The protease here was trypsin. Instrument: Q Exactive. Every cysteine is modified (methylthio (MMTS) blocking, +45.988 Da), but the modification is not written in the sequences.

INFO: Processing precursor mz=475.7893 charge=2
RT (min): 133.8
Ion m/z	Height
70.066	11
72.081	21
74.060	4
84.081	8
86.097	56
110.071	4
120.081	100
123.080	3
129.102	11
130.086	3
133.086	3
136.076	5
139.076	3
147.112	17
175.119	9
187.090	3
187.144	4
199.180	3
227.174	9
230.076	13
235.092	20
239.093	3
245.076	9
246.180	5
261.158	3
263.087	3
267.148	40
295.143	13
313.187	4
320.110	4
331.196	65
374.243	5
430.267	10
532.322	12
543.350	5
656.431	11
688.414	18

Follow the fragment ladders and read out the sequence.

Precursor m/z = 475.7893, charge = 2+, neutral mass = 949.564 Da.

Beginning at water plus a proton (19.018), read the y ions from the C-terminus:
y1 147.112: +128.094 = K
y3 331.196: +184.084 = a gap (could be P + S, in either order)
y4 430.267: +99.071 = V
y5 543.350: +113.083 = L/I
y6 656.431: +113.081 = L/I
What is left from the last y ion to MH+: 294.14 = perhaps F + F

Combined: (294.14 Da)LLV(184.084 Da)K. These steps give only the mass of each gap. L = Leu or Ile.

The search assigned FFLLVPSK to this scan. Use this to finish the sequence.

294.14 = FF (calculated 294.137)
184.084 = PS (calculated 184.085)
The peptide's calculated mass is 949.564 Da.

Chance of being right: 0.99
Interpreted peaks: 70.07 = imm(P), 72.08 = imm(V), 84.08 = imm(K-17), 86.10 = imm(L/I), 120.08 = imm(F), 129.10 = y1-18, 130.09 = y1-17, 147.11 = y1, 199.18 = internal-LL-28, 227.17 = internal-LL, 261.16 = internal-FL, 267.15 = a2, 295.14 = b2, 313.19 = y3-18, 331.20 = y3, 374.24 = internal-FLL, 430.27 = y4, 543.35 = y5, 656.43 = y6